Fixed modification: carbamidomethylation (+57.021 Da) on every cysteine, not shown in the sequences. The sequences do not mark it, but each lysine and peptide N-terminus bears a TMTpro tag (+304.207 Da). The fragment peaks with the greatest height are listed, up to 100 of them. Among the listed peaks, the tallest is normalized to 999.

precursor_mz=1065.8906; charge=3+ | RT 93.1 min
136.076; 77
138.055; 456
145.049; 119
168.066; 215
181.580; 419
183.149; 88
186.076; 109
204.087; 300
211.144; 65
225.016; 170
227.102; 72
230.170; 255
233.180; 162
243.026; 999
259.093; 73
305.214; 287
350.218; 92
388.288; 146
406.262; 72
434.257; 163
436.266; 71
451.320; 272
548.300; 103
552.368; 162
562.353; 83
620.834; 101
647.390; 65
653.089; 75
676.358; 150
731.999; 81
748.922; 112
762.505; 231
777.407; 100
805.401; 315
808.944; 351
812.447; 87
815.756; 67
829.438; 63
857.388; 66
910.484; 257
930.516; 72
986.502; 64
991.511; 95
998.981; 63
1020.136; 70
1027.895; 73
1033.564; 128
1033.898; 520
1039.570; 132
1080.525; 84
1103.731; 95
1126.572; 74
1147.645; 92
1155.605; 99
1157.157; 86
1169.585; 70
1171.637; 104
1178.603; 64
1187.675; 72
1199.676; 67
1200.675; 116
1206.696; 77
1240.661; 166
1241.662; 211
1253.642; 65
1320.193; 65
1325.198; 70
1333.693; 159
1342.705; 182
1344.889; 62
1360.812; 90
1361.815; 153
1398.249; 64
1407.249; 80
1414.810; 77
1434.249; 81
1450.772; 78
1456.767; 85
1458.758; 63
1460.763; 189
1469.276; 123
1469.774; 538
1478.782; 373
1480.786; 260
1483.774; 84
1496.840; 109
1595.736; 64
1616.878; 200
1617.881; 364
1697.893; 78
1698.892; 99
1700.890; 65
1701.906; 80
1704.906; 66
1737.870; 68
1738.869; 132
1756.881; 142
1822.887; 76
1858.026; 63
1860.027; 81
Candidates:
1) ENQEPLRS[+79.9663]PEVGDEEALRPLTK: 0.90
Mods: phosphorylation on S8; Molecular formula: C122[13C]14H226N33[15N]4O48P; Matched intensity: 19%; Backbone bonds with an ion: 10 of 21; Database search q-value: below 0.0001; Source protein: Nestin (NES, P48681); Location: 673-694; Species: Homo sapiens; Measured neutral mass: 3194.650 Da; Order taken from the database: P5-R7, P9-D13, E14-R18, P19-L20
Fragment matches:
451.320 y1 +K
552.368 y2 +T
762.505 y4 +PL
1360.812 y9
1858.026 y14
434.257 b1 +E
548.300 b2 +N
676.358 b3 +Q
805.401 b4 +E
1171.637 b7 +PLR
1240.661 b8-H3PO4
620.834 b8-H3PO4 2+
1737.870 b13-H3PO4
406.262 a1
777.407 a4
305.214 intact tag
1241.662 b8-H3PO4 13C
1738.869 b13-H3PO4 13C

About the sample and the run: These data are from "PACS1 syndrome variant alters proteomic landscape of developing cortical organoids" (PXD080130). The sample comes from Homo sapiens. The sample: material: cortical organoids. The digesting enzyme was trypsin. For these measurements the instrument was Orbitrap Fusion Lumos and fragmentation was done by HCD.